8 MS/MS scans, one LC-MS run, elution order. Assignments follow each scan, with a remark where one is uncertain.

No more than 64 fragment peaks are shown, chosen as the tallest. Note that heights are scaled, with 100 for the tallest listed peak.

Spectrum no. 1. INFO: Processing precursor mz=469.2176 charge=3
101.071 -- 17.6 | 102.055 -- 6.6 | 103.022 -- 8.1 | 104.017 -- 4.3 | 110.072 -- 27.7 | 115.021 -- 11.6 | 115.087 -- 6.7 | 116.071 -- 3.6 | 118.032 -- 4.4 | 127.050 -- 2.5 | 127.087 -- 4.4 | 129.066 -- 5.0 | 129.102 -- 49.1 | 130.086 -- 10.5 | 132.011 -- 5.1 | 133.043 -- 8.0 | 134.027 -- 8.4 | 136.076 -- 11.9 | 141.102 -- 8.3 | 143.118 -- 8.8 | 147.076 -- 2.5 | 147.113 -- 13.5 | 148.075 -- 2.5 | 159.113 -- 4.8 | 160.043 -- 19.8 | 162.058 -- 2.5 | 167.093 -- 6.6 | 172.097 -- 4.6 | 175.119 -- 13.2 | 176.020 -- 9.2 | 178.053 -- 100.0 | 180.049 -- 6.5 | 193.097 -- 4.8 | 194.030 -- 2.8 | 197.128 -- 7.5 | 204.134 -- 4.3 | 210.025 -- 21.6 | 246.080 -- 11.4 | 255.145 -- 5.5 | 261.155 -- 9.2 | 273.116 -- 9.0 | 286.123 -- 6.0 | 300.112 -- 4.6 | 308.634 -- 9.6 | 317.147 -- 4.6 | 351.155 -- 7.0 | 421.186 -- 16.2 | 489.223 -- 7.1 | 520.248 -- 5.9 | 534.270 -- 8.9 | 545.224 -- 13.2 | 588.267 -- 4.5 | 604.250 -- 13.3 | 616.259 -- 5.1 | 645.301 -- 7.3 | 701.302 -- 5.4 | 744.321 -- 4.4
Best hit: (cam)-C(cam)RGNAQQIC(cam)GGK
Posterior probability: 60%
Ion assignments: 101.071 [immonium Q], 129.102 [y1-H2O], 130.086 [y1-NH3], 133.043 [immonium C(cam)], 147.113 [y1], 204.134 [y2], 261.155 [y3], 273.116 [b4 2+], 308.634 [b5 2+], 421.186 [y4], 534.270 [y5], 545.224 [b4], 588.267 [a5], 616.259 [b5], 645.301 [y6-NH3], 744.321 [b6]

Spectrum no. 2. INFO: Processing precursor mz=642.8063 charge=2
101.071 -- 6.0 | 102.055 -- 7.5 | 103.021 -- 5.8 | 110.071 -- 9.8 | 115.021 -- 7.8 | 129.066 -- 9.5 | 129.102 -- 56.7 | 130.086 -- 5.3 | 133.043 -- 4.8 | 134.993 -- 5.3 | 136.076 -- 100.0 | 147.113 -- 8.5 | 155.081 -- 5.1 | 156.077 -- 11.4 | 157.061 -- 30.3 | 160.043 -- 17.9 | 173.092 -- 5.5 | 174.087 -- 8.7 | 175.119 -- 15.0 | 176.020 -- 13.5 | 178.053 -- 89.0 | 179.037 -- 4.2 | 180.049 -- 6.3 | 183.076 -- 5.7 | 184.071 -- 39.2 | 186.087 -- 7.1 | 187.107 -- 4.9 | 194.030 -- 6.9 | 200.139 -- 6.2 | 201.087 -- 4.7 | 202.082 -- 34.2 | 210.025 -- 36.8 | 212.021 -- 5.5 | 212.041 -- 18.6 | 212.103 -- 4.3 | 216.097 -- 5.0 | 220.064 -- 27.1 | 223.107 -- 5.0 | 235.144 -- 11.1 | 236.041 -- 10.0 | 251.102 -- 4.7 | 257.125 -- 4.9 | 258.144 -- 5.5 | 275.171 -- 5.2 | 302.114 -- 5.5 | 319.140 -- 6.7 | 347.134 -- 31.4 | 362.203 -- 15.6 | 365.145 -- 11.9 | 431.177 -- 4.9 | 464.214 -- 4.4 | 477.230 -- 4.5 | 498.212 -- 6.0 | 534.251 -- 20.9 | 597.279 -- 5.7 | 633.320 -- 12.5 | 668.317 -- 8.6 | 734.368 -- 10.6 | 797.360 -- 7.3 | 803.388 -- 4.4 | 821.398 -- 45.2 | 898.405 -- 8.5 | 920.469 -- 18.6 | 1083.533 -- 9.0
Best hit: (cam)-GSYVSTVGDSQK
Posterior probability: 70%
Ion assignments: 101.071 [immonium Q], 129.102 [y1-H2O], 130.086 [y1-NH3], 136.076 [immonium Y], 147.113 [y1], 174.087 [a2], 184.071 [b2-H2O], 187.107 [internal VS], 202.082 [b2], 216.097 [internal SQ], 223.107 [internal SY-CO], 251.102 [internal SY], 258.144 [y2-NH3], 275.171 [y2], 347.134 [b3-H2O], 362.203 [y3], 365.145 [b3], 464.214 [b4], 477.230 [y4], 534.251 [y5], 633.320 [y6], 734.368 [y7], 803.388 [y8-H2O], 821.398 [y8], 920.469 [y9], 1083.533 [y10]

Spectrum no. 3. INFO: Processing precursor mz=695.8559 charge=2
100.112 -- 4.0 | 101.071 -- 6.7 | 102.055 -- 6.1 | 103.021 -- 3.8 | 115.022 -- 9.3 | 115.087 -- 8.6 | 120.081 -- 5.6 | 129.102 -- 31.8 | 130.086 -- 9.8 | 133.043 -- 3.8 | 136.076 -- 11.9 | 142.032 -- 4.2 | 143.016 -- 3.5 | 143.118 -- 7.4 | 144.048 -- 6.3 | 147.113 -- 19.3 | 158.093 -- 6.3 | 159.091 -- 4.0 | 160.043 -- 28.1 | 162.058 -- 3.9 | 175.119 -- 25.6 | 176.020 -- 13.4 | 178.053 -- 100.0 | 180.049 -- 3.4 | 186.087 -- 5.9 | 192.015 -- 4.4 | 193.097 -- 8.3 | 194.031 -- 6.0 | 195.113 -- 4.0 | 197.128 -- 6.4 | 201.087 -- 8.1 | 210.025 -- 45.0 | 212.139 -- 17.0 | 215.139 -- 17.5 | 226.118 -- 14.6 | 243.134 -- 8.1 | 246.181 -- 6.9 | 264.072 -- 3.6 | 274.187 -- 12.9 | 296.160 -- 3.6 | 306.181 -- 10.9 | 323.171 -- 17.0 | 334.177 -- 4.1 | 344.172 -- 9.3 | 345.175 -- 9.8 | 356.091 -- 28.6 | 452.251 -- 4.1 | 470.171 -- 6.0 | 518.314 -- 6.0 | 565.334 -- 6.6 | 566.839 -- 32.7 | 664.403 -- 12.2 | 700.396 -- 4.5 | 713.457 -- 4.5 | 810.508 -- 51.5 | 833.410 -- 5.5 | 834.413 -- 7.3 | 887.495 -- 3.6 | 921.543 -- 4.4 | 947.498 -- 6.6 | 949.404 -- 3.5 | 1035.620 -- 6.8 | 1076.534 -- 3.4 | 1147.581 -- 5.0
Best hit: C(pyrocam)DPPQPPKEIVK
Posterior probability: 75%
Ion assignments: 101.071 [immonium Q], 102.055 [immonium E], 129.102 [y1-H2O], 130.086 [y1-NH3], 147.113 [y1], 246.181 [y2], 323.171 [internal PPQ], 356.091 [b3], 452.251 [internal PPKE], 518.314 [y9 2+], 565.334 [internal PPKEI], 566.839 [y10 2+], 664.403 [internal PPKEIV], 713.457 [y6], 810.508 [y7], 921.543 [y8-NH3], 1035.620 [y9]

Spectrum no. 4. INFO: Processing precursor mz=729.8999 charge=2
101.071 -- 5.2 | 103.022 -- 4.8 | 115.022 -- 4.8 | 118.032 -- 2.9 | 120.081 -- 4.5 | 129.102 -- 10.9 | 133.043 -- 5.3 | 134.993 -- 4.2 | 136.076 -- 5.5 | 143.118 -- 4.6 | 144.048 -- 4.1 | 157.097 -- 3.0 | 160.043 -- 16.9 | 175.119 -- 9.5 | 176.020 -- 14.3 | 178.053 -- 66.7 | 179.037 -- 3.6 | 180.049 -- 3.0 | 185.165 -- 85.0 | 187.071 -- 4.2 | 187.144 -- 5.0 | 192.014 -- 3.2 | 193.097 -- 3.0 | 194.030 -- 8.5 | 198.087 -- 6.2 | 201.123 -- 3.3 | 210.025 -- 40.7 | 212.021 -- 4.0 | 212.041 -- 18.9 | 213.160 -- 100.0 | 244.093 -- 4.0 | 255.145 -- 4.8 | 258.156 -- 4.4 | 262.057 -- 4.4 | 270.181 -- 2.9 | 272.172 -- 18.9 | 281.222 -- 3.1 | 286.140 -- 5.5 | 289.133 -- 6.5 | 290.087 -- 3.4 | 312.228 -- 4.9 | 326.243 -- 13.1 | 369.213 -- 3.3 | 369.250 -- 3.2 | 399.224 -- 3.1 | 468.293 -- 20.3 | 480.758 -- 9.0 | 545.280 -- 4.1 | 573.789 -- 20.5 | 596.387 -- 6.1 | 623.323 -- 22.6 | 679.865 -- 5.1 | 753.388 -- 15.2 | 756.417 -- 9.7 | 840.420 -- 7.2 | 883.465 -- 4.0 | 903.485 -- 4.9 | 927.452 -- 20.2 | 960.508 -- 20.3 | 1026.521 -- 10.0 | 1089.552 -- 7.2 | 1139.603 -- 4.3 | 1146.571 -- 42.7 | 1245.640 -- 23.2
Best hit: VLVGEGFC(cam)KPVPR via the M+1 peak
Posterior probability: 99%
Ion assignments: 120.081 [immonium F], 129.102 [internal VG-CO], 133.043 [immonium C(cam)], 157.097 [internal VG], 175.119 [y1], 185.165 [a2], 187.071 [internal GE], 213.160 [b2], 244.093 [internal GEG], 255.145 [y2-NH3], 270.181 [internal LVG], 272.172 [y2], 286.140 [internal VGE], 289.133 [internal C(cam)K], 312.228 [b3], 369.250 [b4], 399.224 [internal LVGE], 468.293 [y4], 480.758 [y8 2+], 545.280 [y9 2+], 573.789 [y10 2+], 596.387 [y5], 623.323 [y11 2+], 679.865 [y12 2+], 756.417 [y6], 903.485 [y7], 960.508 [y8], 1089.552 [y9], 1146.571 [y10], 1245.640 [y11]

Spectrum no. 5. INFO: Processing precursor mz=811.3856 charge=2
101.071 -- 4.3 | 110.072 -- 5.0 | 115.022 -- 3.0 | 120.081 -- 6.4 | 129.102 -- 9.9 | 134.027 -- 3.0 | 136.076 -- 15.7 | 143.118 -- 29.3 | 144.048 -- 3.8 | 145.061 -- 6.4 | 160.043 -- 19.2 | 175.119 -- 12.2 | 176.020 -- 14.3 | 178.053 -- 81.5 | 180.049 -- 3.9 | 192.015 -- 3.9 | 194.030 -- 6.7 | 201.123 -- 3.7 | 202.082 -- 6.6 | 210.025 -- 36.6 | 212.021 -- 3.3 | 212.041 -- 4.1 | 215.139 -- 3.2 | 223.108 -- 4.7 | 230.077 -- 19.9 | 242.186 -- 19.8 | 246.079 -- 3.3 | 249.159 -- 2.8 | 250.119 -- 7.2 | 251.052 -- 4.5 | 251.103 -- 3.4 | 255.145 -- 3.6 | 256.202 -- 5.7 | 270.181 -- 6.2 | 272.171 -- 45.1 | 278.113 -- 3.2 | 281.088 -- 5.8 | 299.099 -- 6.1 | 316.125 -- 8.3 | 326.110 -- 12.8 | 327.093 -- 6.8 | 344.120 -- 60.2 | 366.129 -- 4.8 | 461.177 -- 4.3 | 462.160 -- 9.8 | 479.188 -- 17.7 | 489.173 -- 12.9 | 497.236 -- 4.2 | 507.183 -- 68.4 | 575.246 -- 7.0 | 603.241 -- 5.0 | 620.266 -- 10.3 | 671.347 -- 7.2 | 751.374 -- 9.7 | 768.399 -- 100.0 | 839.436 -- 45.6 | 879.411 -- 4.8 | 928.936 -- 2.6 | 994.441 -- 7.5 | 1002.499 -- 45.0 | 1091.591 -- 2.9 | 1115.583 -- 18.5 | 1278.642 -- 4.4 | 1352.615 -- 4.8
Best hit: (cam)-DGNYLYAPPSSQPR
Posterior probability: 45%
Also possible: D(cam)GNYLYAPPSSQPR, probability 20%
Too few site-determining ions to place the modification firmly.
Ion assignments (best match): 101.071 [immonium Q], 136.076 [immonium Y], 145.061 [a1], 175.119 [y1], 202.082 [a2], 230.077 [b2], 250.119 [internal NY-CO], 255.145 [y2-NH3], 272.171 [y2], 278.113 [internal NY], 316.125 [a3], 326.110 [b3-H2O], 327.093 [b3-NH3], 344.120 [b3], 479.188 [a4], 489.173 [b4-H2O], 497.236 [internal PPSSQ], 507.183 [b4], 603.241 [b5-NH3], 620.266 [b5], 671.347 [y6], 751.374 [y7-NH3], 768.399 [y7], 839.436 [y8], 1002.499 [y9], 1115.583 [y10], 1278.642 [y11]

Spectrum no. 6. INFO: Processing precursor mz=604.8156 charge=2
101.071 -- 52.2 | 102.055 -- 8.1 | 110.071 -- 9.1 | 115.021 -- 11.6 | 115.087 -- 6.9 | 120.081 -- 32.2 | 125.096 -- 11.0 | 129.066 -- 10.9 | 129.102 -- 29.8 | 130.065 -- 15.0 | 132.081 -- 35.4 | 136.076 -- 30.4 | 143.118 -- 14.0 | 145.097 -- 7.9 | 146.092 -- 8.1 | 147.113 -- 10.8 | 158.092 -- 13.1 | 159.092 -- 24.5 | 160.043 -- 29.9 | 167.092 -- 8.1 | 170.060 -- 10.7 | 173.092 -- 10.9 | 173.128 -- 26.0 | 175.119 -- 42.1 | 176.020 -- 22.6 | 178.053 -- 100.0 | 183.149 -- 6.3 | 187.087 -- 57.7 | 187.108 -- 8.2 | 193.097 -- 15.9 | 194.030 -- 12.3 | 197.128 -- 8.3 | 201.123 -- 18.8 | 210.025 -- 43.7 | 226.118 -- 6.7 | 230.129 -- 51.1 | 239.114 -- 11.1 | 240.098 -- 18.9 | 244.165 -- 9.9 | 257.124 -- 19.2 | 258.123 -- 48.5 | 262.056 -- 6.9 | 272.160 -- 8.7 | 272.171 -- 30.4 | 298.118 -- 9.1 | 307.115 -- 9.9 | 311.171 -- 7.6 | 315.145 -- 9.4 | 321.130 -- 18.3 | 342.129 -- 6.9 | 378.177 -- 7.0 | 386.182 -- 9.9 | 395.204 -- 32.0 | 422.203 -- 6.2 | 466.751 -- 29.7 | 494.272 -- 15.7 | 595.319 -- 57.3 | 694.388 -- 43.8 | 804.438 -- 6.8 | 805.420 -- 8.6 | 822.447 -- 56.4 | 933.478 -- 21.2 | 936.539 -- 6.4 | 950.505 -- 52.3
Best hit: AWQQVTVGYR via the M+1 peak
Posterior probability: 99%
Ion assignments: 101.071 [immonium Q], 136.076 [immonium Y], 158.092 [y1-NH3], 159.092 [immonium W], 175.119 [y1], 230.129 [a2], 258.123 [b2], 378.177 [y3-NH3], 386.182 [b3], 395.204 [y3], 466.751 [y8-H2O 2+], 494.272 [y4], 595.319 [y5], 694.388 [y6], 804.438 [y7-H2O], 805.420 [y7-NH3], 822.447 [y7], 933.478 [y8-NH3], 950.505 [y8]

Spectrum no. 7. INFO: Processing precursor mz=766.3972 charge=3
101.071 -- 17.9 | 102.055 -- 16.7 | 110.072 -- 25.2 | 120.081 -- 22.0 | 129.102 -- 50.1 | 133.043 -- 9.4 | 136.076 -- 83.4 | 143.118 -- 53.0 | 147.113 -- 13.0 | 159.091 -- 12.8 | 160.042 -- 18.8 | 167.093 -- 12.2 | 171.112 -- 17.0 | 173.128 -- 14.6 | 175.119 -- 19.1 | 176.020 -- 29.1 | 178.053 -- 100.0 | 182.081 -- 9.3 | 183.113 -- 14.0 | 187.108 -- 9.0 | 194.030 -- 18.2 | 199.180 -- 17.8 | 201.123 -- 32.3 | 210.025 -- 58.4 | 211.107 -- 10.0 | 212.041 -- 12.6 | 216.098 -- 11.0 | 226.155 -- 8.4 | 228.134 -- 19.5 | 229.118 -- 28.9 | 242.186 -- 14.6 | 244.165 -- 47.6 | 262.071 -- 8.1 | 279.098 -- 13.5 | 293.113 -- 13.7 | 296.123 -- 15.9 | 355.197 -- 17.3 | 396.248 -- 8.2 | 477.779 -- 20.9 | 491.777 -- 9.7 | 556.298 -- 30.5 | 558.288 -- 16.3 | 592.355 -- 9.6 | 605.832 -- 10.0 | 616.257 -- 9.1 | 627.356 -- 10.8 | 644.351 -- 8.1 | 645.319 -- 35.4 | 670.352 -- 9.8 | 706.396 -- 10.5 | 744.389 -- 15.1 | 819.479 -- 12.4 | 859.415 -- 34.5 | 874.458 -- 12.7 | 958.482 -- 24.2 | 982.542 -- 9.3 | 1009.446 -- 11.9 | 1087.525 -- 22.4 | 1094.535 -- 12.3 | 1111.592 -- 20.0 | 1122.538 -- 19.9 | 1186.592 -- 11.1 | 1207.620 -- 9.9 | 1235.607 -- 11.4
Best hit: AVH(cam)KVNLYEVEVDVSGQEPK
Posterior probability: 45%
Also possible: (cam)-AVHKVNLYEVEVDVSGQEPK, probability 20%; AVHK(cam)VNLYEVEVDVSGQEPK, probability 5%
Too few site-determining ions to place the modification firmly.
Ion assignments (best match): 101.071 [immonium Q], 102.055 [immonium E], 110.072 [immonium H], 129.102 [y1-H2O], 136.076 [immonium Y], 143.118 [a2], 147.113 [y1], 171.112 [b2], 187.108 [y3 2+], 201.123 [internal EV-CO], 211.107 [internal EV-H2O], 226.155 [y2-H2O], 228.134 [internal NL], 229.118 [internal EV], 244.165 [y2], 293.113 [internal YE], 355.197 [y3-H2O], 491.777 [b8 2+], 556.298 [b9 2+], 558.288 [y5], 592.355 [b5], 605.832 [b10 2+], 645.319 [y6], 670.352 [b11 2+], 706.396 [b6], 744.389 [y7], 819.479 [b7], 859.415 [y8], 958.482 [y9], 982.542 [b8], 1087.525 [y10], 1111.592 [b9], 1186.592 [y11]

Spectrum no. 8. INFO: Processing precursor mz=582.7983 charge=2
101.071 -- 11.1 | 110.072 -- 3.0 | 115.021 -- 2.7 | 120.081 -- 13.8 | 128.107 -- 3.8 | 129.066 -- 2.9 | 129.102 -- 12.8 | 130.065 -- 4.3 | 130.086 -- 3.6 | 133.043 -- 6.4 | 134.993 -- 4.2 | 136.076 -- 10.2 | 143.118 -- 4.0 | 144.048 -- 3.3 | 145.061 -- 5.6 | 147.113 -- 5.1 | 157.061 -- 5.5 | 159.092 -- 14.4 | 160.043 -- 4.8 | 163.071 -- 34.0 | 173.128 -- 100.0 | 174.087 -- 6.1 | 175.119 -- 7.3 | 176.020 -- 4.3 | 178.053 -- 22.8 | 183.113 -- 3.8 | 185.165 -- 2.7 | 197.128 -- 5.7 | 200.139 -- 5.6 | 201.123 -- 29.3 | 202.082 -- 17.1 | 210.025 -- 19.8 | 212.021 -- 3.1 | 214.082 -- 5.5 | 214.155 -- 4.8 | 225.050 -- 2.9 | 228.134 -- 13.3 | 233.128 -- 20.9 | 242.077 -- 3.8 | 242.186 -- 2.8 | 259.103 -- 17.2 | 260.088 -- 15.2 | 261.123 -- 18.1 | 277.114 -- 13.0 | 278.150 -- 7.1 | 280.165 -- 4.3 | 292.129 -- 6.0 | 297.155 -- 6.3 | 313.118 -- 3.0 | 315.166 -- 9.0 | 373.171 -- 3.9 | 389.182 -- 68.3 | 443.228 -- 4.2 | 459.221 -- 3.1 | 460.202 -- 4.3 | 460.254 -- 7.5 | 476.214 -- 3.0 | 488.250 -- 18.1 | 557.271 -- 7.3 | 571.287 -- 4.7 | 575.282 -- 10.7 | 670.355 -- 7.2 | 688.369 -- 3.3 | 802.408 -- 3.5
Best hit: QLC(cam)GLSWATK via the M+1 peak
Posterior probability: 30%
Ion assignments: 101.071 [a1], 129.102 [y1-H2O], 130.086 [y1-NH3], 133.043 [immonium C(cam)], 147.113 [y1], 159.092 [immonium W], 214.155 [a2], 488.250 [y4-NH3], 575.282 [y5-NH3], 688.369 [y6-NH3]

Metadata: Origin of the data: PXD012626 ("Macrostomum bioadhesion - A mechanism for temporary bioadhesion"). The sample derives from Macrostomum lignano. Sample details: strain: DV1; material: adhesive footprints. The protease here was trypsin. Spectra were acquired by HCD fragmentation; the instrument was Q Exactive.